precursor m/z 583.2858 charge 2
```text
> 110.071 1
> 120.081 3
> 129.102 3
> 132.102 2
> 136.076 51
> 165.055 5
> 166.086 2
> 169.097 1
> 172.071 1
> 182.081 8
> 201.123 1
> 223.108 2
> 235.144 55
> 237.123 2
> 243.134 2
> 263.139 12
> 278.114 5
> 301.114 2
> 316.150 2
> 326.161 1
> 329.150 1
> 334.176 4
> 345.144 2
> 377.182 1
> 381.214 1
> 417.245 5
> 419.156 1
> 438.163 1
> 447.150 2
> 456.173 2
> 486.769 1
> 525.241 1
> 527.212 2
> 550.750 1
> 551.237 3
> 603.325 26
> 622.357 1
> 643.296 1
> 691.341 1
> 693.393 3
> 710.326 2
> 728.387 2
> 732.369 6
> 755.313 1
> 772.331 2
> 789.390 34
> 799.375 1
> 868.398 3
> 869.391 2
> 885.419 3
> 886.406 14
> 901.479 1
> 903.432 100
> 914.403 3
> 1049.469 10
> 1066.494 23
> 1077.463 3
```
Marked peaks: 132.102 [y1+]; 417.245 [y3+]; 603.325 [y4+]; 732.369 [y5+]; 789.390 [y6+]; 903.432 [y7+]; 1066.494 [y8+]; 263.139 [b2+]; 377.182 [b3+]; 243.134 [y2-H2O+]; 885.419 [y7-H2O+]; 886.406 [y7-NH3+]; 1049.469 [y8-NH3+]; 525.241 [y8-NH3++]; 235.144 [a2+]; 172.071 [internal NG]; 278.114 [internal YN]; 301.114 [internal NGE]; 136.076 [immonium Y]
Match: VYNGEWREL, firm, 99%
Modified residues: none
Calculated mass: 1164.5564 Da
Mass error: +0.6 ppm
Explained intensity: 82%
From protein: Complement component C8 alpha chain (C8A, P07357)
Neutral mass: 1164.557 Da
Residues whose order the peaks leave open: R7-E8

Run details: The sample is from Homo sapiens. Recorded for this sample: extract: HLA-I bound peptides (immunoprecipitation). The samples were not digested with a protease. Tandem mass spectra were obtained on Orbitrap Fusion Lumos by means of HCD fragmentation.